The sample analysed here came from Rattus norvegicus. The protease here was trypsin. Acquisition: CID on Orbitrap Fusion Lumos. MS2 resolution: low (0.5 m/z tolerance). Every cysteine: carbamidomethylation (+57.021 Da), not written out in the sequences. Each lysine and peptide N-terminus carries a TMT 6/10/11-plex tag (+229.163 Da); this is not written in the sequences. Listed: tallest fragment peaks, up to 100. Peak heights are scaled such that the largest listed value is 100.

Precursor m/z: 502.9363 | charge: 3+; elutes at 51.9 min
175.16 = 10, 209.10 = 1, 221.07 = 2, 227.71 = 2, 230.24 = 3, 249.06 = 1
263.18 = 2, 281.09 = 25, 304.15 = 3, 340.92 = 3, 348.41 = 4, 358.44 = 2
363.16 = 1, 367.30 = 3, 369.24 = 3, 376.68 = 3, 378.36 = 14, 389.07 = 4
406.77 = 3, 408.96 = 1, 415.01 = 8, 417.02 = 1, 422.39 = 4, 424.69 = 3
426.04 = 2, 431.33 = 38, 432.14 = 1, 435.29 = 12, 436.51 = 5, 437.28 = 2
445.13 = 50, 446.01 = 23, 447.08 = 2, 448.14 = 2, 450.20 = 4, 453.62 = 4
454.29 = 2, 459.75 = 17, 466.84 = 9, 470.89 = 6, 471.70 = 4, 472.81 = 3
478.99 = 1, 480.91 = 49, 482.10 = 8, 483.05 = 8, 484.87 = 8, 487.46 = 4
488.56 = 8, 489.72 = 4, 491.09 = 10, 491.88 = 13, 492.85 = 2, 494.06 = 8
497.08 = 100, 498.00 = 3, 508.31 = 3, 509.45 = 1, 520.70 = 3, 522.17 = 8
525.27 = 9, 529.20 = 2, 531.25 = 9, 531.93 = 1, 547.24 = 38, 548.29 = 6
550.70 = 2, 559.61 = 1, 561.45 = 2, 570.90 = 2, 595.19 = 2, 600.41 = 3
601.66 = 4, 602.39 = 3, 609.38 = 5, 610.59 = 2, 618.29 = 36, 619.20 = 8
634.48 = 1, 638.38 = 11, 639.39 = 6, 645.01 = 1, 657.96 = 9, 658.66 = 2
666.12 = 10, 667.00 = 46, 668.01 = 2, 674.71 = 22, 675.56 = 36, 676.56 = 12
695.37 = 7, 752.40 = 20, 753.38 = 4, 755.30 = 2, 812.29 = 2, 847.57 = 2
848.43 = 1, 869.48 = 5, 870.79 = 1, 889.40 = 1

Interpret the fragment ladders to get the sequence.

The precursor at m/z 502.9363 with charge 3+ has a neutral mass of 1505.787 Da.

y ladder from the C-terminus, baseline water + proton = 19.018:
y1 175.16: +156.14 = R
y? 547.24: +372.08 = maybe W + W
y? 618.29: +71.05 = A
y? 755.30: +137.01 = H
y? 869.48: +114.18 = maybe N, or G + G
From the final y ion to the whole peptide (MH+): 637.31 = an open gap

b series, reading in from the N-terminus, initial value a proton (1.007):
b1 367.30: +366.29 = H with the terminal +229.16
b2 454.29: +86.99 = S
b3 525.27: +70.98 = A
b4 638.38: +113.11 = L/I
b5 695.37: +56.99 = G
b6 752.40: +57.03 = G

The steps fix HSALGGHA[gap 372.08]R, where a mass stands for residues that they leave open. L is written for L/I.

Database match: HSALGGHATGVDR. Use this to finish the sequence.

372.08 = TGVD (calculated 372.164)
Whole peptide: calculated 1505.790 Da, measured 1505.787.

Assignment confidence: near certain, 99%
Ions assigned:
- y_1, 175.16
- b_1, 367.30
- b_6^2, 376.68
- y_7^2, 378.36
- y_9^2, 435.29
- b_7^2 or b_12^3, 445.13
- b_2, 454.29
- b_8^2, 480.91
- y_10^2, 491.88
- p-18^3, 497.08
- b_3, 525.27
- b_9^2, 531.25
- y_5, 547.24
- y_5 iso1, 548.29
- b_11^2, 609.38
- y_6, 618.29
- y_6 iso1, 619.20
- b_4, 638.38
- b_4 iso1, 639.39
- b_12-18^2, 657.96
- b_12^2, 667.00
- b_5, 695.37
- b_6, 752.40
- b_6 iso1, 753.38
- y_7, 755.30
- y_9, 869.48